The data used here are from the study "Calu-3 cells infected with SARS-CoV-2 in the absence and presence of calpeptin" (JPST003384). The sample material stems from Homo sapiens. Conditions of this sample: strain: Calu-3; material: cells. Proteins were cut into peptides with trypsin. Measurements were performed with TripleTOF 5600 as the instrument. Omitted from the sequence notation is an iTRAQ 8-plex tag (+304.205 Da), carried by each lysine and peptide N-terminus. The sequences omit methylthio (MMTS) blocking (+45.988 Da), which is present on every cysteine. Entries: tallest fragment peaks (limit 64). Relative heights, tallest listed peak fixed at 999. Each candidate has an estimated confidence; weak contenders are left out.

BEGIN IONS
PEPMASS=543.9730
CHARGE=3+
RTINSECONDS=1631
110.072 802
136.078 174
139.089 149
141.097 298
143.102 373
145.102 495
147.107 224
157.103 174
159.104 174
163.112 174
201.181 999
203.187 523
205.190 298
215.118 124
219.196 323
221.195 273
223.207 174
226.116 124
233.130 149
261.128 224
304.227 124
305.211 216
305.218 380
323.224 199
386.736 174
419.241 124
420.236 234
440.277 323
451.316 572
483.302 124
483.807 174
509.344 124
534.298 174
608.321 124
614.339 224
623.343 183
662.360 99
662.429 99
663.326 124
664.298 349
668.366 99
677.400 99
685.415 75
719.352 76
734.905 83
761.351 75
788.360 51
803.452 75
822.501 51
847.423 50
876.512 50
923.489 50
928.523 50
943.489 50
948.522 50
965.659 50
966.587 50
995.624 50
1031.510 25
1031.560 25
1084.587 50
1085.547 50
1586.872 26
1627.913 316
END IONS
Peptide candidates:
  DEDPYVRK (highly likely, 90%)
Mods: only the fixed ones; Monoisotopic mass: 1628.8983 Da; Precursor mass error: -0.7 ppm; Intensity explained: 15%; Bond coverage: 4 of 7; Residues the ladder does not order: E2-D3, Y5-R7
Assigned peaks: 136.078 is imm(Y), 305.211 is intact tag, 420.236 is b1, 451.316 is y1, 483.807 is y5++, 664.298 is b3, 761.351 is b4, 966.587 is y5